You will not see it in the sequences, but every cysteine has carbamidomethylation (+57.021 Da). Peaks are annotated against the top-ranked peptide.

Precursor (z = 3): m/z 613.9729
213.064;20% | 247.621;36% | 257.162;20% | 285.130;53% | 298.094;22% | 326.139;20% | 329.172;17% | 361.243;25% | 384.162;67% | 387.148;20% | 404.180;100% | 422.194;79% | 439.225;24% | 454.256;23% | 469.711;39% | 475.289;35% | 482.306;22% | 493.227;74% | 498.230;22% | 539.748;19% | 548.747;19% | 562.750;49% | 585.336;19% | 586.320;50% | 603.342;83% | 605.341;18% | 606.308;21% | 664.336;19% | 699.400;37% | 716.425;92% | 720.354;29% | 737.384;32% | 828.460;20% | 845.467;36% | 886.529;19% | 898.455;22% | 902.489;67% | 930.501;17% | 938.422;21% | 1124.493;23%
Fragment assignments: 361.243 is y3, 475.289 is y4, 603.342 is y5, 716.425 is y6, 845.467 is y7, 902.489 is y8, 285.130 is b2, 422.194 is b3, 493.227 is b4, 606.308 is b5, 720.354 is b7, 938.422 is b8, 469.711 is b8(2+), 498.230 is b9(2+), 1124.493 is b10, 562.750 is b10(2+), 585.336 is y5-H2O, 586.320 is y5-NH3, 699.400 is y6-NH3, 828.460 is y7-NH3, 404.180 is b3-H2O
Candidate peptides:
1. HFHALGGW[Dioxidation]GELQNTIK (prob. 0.90)
Matched intensity: 68%
Cleavages seen: 11 of 15
Protein: Leukotriene A-4 hydrolase (Lta4h, P24527)
Protein positions: 340-355
Organism: Mus musculus

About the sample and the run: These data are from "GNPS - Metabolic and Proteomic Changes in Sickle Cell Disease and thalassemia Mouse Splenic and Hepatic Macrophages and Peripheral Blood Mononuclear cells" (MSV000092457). The biological source of the sample is Mus musculus. Recorded for this sample: material: spleen macrophages; health: beta-thalassemia; genotype: Hbbth3/+ (heterozygous beta1/beta2 globin deletion). Cleaved with trypsin. The spectra were recorded on timsTOF Pro 2.